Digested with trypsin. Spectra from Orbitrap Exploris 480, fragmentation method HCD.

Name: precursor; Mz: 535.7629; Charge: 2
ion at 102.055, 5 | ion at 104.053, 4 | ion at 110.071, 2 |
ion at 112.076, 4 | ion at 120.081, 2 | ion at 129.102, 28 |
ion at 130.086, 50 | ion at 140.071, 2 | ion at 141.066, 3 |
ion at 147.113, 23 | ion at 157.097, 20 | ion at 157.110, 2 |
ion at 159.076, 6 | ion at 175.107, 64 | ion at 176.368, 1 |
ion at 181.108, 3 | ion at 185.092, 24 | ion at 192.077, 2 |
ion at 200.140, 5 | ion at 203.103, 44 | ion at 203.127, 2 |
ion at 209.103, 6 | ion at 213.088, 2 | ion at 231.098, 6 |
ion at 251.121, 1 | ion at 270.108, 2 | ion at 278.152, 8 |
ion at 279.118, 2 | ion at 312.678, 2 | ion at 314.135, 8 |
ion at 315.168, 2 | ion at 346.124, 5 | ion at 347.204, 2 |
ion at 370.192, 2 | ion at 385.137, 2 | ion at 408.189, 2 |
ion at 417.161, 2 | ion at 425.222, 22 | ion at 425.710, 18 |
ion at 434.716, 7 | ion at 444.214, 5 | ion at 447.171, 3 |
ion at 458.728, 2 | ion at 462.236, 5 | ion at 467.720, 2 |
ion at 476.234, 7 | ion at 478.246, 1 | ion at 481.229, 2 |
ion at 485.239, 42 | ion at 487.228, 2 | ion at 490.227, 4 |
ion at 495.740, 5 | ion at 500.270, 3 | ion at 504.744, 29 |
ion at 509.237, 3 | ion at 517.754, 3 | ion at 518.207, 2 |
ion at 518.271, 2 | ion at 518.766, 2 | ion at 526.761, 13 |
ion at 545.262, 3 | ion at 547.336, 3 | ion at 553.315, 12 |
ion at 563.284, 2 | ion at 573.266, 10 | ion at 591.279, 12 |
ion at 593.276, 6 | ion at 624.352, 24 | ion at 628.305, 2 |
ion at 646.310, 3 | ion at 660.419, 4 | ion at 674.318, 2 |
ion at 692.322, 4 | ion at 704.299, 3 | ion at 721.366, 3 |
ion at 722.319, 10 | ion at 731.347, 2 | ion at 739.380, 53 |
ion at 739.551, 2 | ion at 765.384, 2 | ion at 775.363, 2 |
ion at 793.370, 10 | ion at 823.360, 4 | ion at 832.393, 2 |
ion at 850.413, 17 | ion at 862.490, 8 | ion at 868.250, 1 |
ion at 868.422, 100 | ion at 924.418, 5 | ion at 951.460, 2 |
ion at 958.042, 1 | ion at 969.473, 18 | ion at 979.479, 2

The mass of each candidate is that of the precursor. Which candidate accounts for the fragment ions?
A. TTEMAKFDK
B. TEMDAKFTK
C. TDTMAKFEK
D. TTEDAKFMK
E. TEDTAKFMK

Which one? D, TTEDAKFMK.

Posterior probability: 99%
Fragment annotation:
147.113  y1+
278.152  y2+
425.222  y3+
553.315  y4+
624.352  y5+
312.678  y5++
739.380  y6+
370.192  y6++
868.422  y7+
434.716  y7++
969.473  y8+
485.239  y8++
203.103  b2+
447.171  b4+
518.207  b5+
646.310  b6+
793.370  b7+
924.418  b8+
129.102  y1-H2O+
130.086  y1-NH3+
408.189  y3-NH3+
721.366  y6-H2O+
850.413  y7-H2O+
425.710  y7-H2O++
951.460  y8-H2O+
476.234  y8-H2O++
185.092  b2-H2O+
314.135  b3-H2O+
775.363  b7-H2O+
175.107  a2+
526.761  p-H2O++
200.140  internal AK
213.088  internal TE-H2O
231.098  internal TE
251.121  internal FM-CO
279.118  internal FM
315.168  internal DAK
346.124  internal TED
417.161  internal TEDA
462.236  internal DAKF
478.246  internal AKFM
102.055  immonium E
104.053  immonium M
120.081  immonium F